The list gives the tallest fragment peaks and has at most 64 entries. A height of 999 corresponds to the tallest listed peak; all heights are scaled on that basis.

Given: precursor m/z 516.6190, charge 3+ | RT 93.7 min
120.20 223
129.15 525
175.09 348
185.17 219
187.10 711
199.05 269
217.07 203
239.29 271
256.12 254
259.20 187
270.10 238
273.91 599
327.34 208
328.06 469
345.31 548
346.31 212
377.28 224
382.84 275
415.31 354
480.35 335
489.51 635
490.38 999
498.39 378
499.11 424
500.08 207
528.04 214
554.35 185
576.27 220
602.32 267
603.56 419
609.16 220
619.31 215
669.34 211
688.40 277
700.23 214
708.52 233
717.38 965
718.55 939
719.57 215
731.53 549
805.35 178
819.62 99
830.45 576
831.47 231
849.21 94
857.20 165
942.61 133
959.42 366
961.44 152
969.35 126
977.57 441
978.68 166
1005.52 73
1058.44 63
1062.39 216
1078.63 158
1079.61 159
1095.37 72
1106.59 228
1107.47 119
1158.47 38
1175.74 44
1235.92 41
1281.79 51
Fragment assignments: {"175.09": "y1 +R", "377.28": "y3 +TT", "490.38": "y4 +L", "603.56": "y5 +I", "717.38": "y6 +N", "830.45": "y7 +I", "977.57": "y8 +F", "489.51": "y8^2+", "1078.63": "y9 +T", "1175.74": "y10 +P", "273.91": "b3 +GTD", "1058.44": "b10", "259.20": "y2-NH3", "1158.47": "y10-NH3", "256.12": "b3-H2O", "700.23": "b7-H2O or y6-NH3", "120.20": "imm F", "978.68": "y8 M+1"}
Top hit: GTDVPTFINILTTR
Chance of being right: 0.99
Chemical formula: C69H114N18O22
Calculated monoisotopic mass: 1546.8355 Da
Matched intensity: 35%
Bond coverage: 10 of 13
Precursor neutral mass: 1546.835 Da

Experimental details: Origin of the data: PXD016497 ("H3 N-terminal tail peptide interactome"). The analysed material came from Xenopus laevis. Digested with trypsin. For these measurements the instrument was Orbitrap Fusion and fragmentation was done by HCD. Fragment tolerance: 0.5 m/z.